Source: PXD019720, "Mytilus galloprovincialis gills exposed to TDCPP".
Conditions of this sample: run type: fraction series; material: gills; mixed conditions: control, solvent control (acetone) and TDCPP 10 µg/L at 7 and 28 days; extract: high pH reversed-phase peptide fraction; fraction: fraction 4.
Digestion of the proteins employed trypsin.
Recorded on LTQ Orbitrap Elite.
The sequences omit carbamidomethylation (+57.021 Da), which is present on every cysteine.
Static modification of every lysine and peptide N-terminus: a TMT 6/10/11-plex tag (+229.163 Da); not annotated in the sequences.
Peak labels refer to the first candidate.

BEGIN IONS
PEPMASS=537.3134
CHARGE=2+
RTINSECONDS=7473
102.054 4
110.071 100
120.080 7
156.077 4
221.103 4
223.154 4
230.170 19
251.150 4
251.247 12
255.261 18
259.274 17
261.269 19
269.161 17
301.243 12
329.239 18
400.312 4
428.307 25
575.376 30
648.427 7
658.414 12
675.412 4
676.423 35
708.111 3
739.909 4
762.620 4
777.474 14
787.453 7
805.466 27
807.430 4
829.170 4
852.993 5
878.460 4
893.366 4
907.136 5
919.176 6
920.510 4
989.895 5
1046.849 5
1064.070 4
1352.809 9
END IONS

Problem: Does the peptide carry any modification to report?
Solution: Negative.

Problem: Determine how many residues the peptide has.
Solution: The peptide is 7 residues long.

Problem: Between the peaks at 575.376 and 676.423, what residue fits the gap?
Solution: Taking the difference yields 101.047, in agreement with threonine (T), residue mass 101.048.

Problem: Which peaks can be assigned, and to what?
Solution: y2 (269.161), b1 (329.239), b2 (428.307), b3 (575.376), b4 (676.423), b5 (805.466), y2-H2O (251.150), b4-H2O (658.414), b5-H2O (787.453), a1 (301.243), a2 (400.312), a4 (648.427), a5 (777.474), immonium E (102.054), immonium H (110.071), immonium F (120.080), whole tag (230.170)

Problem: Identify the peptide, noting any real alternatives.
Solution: {"VVFTEHL": "98%"}

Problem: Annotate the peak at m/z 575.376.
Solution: m/z 575.376 = b3; the first 3 residues (VVF), charge 1+.